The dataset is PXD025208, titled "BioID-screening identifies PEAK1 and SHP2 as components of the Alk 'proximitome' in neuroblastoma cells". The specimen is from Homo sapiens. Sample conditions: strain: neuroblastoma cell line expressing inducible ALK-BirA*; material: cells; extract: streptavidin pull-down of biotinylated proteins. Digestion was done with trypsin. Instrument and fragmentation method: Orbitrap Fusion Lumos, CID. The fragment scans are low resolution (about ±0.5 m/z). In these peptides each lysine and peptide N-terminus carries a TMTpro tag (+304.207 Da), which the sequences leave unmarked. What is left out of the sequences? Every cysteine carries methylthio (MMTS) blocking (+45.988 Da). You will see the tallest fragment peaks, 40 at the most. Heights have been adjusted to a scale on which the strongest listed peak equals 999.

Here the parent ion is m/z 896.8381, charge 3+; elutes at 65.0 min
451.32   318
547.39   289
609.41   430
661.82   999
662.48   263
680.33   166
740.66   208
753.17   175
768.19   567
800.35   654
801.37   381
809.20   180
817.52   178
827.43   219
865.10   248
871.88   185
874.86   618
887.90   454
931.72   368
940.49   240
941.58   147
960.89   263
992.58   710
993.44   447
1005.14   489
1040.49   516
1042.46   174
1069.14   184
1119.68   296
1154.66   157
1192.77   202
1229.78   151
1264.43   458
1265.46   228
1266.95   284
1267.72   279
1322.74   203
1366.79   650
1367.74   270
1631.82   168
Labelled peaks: y1 at 451.32 | y3 at 609.41 | y4 at 680.33 | y5 at 827.43 | y6 at 940.49 | y8 at 1154.66 | y10 at 1366.79 | b4^2+ at 547.39 | b6 at 1322.74 | b6^2+ at 661.82 | b8^2+ at 768.19 | b9^2+ at 817.52 | b10^2+ at 874.86 | b11^2+ at 931.72 | b12^2+ at 1005.14 | b13^2+ at 1040.49 | b14^2+ at 1069.14 | b15^2+ at 1119.68 | y6 isotope at 941.58 | y10 isotope at 1367.74
Leading candidate: LQKDNDPDVDLFAGTK
Match probability: 0.99
Next best: none
Modified residues: only the fixed ones
Elemental formula: C101[13C]21H197N23[15N]6O37
Theoretical neutral mass: 2687.4952 Da
Mass error: -1.0 ppm
Matched intensity: 54%